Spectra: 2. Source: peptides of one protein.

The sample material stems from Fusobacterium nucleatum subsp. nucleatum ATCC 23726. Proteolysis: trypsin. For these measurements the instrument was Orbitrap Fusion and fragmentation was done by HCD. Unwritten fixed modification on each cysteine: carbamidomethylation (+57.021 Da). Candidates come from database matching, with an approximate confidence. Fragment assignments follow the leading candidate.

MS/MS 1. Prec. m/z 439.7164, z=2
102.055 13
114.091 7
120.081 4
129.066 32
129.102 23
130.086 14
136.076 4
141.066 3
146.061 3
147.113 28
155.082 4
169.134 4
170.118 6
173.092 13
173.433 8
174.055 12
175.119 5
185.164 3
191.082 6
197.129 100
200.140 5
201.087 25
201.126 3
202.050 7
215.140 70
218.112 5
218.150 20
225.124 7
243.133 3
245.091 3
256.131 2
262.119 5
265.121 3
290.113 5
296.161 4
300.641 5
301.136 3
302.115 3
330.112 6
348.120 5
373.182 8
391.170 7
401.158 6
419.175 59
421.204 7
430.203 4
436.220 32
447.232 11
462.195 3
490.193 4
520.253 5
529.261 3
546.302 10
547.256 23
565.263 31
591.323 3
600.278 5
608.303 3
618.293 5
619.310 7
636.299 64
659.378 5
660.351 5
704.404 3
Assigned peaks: a1+ = 102.055, y1-H2O+ = 129.102, y1-NH3+ = 130.086, y1+ = 147.113, internal AE-CO = 173.092, y2-H2O+ = 200.140, internal AE = 201.087, y2-NH3+ = 201.126, a2+ = 215.140, y2+ = 218.150, b2-H2O+ = 225.124, b2+ = 243.133, internal W(+31.99)A-CO = 262.119, internal W(+31.99)A = 290.113, b3-H2O+ = 296.161, internal EW(+31.99)-H2O = 330.112, internal EW(+31.99) = 348.120, y3+ = 436.220, internal AEW(+31.99)A = 490.193, y4-H2O+ = 547.256, y4+ = 565.263, y5-H2O+ = 618.293, y5+ = 636.299
Call: EIAEW(+31.99)AK
How sure: fairly confident, 90%
Other candidates: n/a

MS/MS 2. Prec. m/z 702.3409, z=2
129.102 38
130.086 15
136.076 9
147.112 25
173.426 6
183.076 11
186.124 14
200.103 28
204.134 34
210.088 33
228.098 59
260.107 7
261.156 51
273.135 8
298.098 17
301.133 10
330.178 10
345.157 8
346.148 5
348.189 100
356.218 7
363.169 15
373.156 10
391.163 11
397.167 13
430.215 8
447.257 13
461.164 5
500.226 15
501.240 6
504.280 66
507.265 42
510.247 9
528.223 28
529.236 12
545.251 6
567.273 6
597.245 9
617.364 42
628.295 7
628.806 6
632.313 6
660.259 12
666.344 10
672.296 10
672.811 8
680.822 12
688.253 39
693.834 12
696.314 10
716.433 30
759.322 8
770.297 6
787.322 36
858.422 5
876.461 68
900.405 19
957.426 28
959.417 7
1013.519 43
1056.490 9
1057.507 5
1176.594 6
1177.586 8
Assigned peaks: y1-H2O+ = 129.102, y1-NH3+ = 130.086, immonium Y = 136.076, y1+ = 147.112, y2-H2O+ = 186.124, a2+ = 200.103, y2+ = 204.134, b2-H2O+ = 210.088, b2+ = 228.098, internal CV = 260.107, y3+ = 261.156, internal YH-CO = 273.135, internal HC = 298.098, internal YH = 301.133, y4-H2O+ = 330.178, y4+ = 348.189, a3+ = 363.169, b3-H2O+ = 373.156, b3+ = 391.163, internal HCV = 397.167, internal CVIG = 430.215, y5+ = 447.257, internal YHC = 461.164, a4+ = 500.226, y6+ = 504.280, y10++ = 507.265, internal HCVI = 510.247, b4+ = 528.223, y7+ = 617.364, y12++ = 632.313, a5+ = 660.259, b5+ = 688.253, parent-NH3++ = 693.834, y8+ = 716.433, a6+ = 759.322, b6-NH3+ = 770.297, b6+ = 787.322, y9+ = 876.461, b7+ = 900.405, b8+ = 957.426, y10+ = 1013.519, b9+ = 1056.490, y11+ = 1176.594
Call: (+26.02)-NSYHCVIGVSGGK
How sure: fairly confident, 90%
Other candidates: n/a

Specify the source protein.
N-acetyl sugar amidotransferase (HMPREF0397_1941, D5RFF6).

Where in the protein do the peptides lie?
EIAEWAK (47-53), NSYHCVIGVSGGK (58-70).

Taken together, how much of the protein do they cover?
5% of the protein: 20 of 374 residues.